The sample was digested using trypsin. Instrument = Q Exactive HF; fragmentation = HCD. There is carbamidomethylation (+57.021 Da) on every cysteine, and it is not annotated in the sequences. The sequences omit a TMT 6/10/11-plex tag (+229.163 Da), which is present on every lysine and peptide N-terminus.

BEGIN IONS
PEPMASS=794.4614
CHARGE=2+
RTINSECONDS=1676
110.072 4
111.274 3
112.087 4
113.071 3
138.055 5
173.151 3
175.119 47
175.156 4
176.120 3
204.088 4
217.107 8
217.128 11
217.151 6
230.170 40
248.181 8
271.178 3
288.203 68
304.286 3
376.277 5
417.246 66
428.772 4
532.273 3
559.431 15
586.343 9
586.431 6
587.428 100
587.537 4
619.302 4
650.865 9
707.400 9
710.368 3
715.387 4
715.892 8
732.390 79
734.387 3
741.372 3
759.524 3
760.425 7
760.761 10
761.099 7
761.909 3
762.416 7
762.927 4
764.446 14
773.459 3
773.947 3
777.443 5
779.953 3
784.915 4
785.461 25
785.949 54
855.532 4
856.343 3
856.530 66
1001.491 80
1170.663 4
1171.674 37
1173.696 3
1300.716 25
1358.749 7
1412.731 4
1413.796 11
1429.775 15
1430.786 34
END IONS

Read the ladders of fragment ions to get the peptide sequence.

The uncharged mass of the precursor at m/z 794.4614 (2+) is 1586.908 Da.

From the C-terminus, the y series, with water plus one proton (19.018) as its origin:
y1 175.119: +156.101 = R
y2 288.203: +113.084 = L/I
y3 417.246: +129.043 = E
y4 532.273: +115.027 = D
y5 619.302: +87.029 = S
y6 732.390: +113.088 = L/I
y(n) 1001.491: +269.101 = a gap, left open
Delta mass, final y ion to intact peptide (MH+): 586.42 = K(+229.16) with the terminal +229.16

From the N-terminus, the b series, with one proton (1.007) as its origin:
b1 587.428: +586.421 = K(+229.16) with the terminal +229.16
b(n) 856.530: +269.102 = a gap, left open
b(n) 1171.674: +315.144 = a gap, left open
b(n) 1300.716: +129.042 = E
b(n) 1413.796: +113.080 = L/I
From the final b ion to the whole peptide (MH+ minus water): 156.11 = R

Partial sequence: K[269.102]LSDELR. I and L are not distinguished.

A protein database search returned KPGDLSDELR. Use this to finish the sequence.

269.102: PGD, 269.101 by calculation
Total: 1586.903 Da calculated, 1586.908 Da from the precursor.

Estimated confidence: confident, 99%
Matched peaks:
* 112.087 = immonium R-NH3
* 175.119 = y1
* 176.120 = y1 isotope
* 230.170 = intact tag
* 271.178 = y2-NH3
* 288.203 = y2
* 417.246 = y3
* 532.273 = y4
* 559.431 = a1
* 586.343 = b7++
* 587.428 = b1
* 619.302 = y5
* 650.865 = b8++
* 707.400 = b9++
* 732.390 = y6
* 785.461 = p-H2O++
* 785.949 = p-NH3++
* 856.530 = b4
* 1001.491 = y9
* 1171.674 = b7
* 1300.716 = b8
* 1413.796 = b9